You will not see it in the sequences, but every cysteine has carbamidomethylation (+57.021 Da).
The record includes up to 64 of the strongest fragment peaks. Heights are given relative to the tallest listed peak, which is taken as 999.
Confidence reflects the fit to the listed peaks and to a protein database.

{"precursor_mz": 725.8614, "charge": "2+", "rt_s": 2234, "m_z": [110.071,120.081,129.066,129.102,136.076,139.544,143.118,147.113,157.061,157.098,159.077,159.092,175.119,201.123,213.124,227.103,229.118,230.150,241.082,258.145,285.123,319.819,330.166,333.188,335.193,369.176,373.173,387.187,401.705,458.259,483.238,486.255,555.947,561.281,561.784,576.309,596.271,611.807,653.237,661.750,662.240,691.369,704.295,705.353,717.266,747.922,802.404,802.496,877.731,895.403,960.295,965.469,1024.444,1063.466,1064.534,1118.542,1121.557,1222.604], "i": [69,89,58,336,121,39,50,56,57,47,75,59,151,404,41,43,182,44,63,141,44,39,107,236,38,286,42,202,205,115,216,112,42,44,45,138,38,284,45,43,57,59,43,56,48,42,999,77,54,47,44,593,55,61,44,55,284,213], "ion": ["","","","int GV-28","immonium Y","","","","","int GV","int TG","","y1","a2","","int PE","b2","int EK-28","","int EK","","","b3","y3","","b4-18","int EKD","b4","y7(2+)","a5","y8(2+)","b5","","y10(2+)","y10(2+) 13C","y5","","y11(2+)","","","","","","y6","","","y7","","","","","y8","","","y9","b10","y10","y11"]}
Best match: DITGVYPEKDTGR - confident
Modified residues: none | Elemental formula: C62H99N17O23 | Calculated mass: 1449.7100 Da | Bonds covered: 9 of 12 | Precursor neutral mass: 1449.708 Da | Residues the ladder does not order: D1-I2, K9-D10, T11-G12

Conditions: Digestion enzyme: trypsin. The spectra come from Orbitrap Exploris 480, and fragmentation was by HCD.